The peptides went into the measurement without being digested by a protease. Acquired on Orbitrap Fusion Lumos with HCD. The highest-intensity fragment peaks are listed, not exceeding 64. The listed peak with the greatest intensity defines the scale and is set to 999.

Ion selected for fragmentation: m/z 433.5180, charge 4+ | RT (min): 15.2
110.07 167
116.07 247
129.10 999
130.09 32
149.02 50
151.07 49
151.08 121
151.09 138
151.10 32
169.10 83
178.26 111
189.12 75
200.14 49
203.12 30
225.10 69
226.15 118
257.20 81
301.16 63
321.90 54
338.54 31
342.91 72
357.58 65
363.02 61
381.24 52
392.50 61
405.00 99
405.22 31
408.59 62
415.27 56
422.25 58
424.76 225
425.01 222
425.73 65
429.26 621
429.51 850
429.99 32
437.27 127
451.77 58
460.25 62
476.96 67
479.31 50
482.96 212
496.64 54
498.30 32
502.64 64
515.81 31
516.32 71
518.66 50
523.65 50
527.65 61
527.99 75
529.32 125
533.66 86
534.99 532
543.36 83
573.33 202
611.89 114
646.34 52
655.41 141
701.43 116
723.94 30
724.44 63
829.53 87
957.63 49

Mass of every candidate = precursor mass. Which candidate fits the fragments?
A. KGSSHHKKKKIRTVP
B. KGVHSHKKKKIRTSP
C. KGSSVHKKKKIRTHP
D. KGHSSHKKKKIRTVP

Result: B, KGVHSHKKKKIRTSP. In terms of matched b and y ions, the counts are 2 for A, 19 for B, 2 for C and 2 for D.

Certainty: almost certain
What each peak is: {"110.07": "imm H", "116.07": "y1", "169.10": "b2-NH3", "203.12": "b4-NH3²⁺", "225.10": "internal-HS", "257.20": "a3", "405.22": "b4-NH3", "415.27": "y7²⁺", "422.25": "b4", "429.26": "precursor-NH3⁴⁺", "429.51": "precursor-NH3⁴⁺ isotope", "437.27": "y11³⁺", "451.77": "b8²⁺", "460.25": "y4", "479.31": "y8²⁺", "482.96": "y12³⁺", "515.81": "b9²⁺", "534.99": "y14³⁺", "543.36": "y9²⁺", "573.33": "y5", "611.89": "y10²⁺", "646.34": "b6", "655.41": "y11²⁺", "701.43": "y6", "723.94": "y12²⁺", "829.53": "y7", "957.63": "y8"}